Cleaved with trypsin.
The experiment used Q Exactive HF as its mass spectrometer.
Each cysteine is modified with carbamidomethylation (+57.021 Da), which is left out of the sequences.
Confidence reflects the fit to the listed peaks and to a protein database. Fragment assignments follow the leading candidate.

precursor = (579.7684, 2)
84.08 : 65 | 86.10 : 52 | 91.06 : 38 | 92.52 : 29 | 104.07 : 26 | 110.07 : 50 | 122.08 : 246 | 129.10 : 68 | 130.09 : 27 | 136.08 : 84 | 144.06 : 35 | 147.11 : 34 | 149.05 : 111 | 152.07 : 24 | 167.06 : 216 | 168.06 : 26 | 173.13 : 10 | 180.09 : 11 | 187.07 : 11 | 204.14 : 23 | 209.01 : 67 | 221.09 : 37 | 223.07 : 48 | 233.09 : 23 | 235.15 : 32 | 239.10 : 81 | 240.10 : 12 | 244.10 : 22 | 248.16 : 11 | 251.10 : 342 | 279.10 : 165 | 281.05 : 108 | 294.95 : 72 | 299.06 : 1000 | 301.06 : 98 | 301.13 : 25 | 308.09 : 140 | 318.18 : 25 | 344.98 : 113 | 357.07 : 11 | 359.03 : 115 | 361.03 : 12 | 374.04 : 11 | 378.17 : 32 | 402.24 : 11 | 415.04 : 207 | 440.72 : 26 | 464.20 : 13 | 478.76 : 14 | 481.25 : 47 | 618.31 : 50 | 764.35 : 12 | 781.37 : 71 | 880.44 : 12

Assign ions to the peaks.
147.11 → y1
204.14 → y2
318.18 → y3
481.25 → y4
618.31 → y5
781.37 → y6
880.44 → y7
440.72 → y7²⁺
279.10 → b2
378.17 → b3
129.10 → y1-H2O
130.09 → y1-NH3
251.10 → a2
464.20 → int YHY
84.08 → imm K-NH3
110.07 → imm H
136.08 → imm Y

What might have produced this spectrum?
DYVYHYNGK
Probability: 99%

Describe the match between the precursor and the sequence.
Taking 579.7644 as the calculated m/z, the error equals +7.0 ppm.

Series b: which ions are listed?
b2 and b3.